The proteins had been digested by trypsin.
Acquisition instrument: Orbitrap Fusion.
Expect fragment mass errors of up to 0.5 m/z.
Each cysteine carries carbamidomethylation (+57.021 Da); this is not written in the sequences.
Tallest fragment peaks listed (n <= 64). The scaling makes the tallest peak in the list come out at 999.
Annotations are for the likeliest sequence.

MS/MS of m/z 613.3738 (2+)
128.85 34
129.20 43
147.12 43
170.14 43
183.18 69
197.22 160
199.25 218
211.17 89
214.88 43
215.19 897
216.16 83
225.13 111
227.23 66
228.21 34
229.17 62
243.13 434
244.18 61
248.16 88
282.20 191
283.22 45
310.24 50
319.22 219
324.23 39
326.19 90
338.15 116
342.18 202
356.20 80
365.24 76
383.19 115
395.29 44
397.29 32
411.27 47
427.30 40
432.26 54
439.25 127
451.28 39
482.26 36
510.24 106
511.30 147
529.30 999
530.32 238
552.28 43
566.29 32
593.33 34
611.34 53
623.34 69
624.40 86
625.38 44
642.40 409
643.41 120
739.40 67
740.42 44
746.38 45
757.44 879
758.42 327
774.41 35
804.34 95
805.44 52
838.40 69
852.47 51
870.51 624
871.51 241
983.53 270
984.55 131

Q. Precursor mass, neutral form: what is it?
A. 1224.733 Da, obtained as 2 × (m/z − 1.00728).

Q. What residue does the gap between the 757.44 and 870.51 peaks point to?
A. Observed 113.07, residue mass 113.08, matched to leucine or isoleucine (L/I).

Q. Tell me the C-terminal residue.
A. K = lysine.

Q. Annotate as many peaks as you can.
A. 147.12 y(1) | 215.19 a(2) | 225.13 b(2)-H2O | 243.13 b(2) | 248.16 y(2) | 319.22 y(3) | 338.15 b(3)-H2O | 356.20 b(3) | 432.26 y(4) | 451.28 b(4)-H2O | 511.30 y(5)-H2O | 529.30 y(5) | 530.32 y(5) isotope | 566.29 b(5)-H2O | 624.40 y(6)-H2O | 642.40 y(6) | 643.41 y(6) isotope | 739.40 y(7)-H2O | 757.44 y(7) | 758.42 y(7) isotope | 852.47 y(8)-H2O | 870.51 y(8) | 871.51 y(8) isotope | 983.53 y(9) | 984.55 y(9) isotope

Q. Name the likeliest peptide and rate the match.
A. EIIIDLPLATK - 99%

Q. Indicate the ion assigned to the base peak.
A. Peak at m/z 529.30, assigned y(5): the last 5 residues (PLATK), charge 1+.

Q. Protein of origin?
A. Photosystem I reaction center subunit III (Tery_1634, Q115B4), residues 120 to 130.

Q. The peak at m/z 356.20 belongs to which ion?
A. That's b(3) at m/z 356.20, in other words the first 3 residues (EII), charge 1+.

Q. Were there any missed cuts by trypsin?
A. No, none.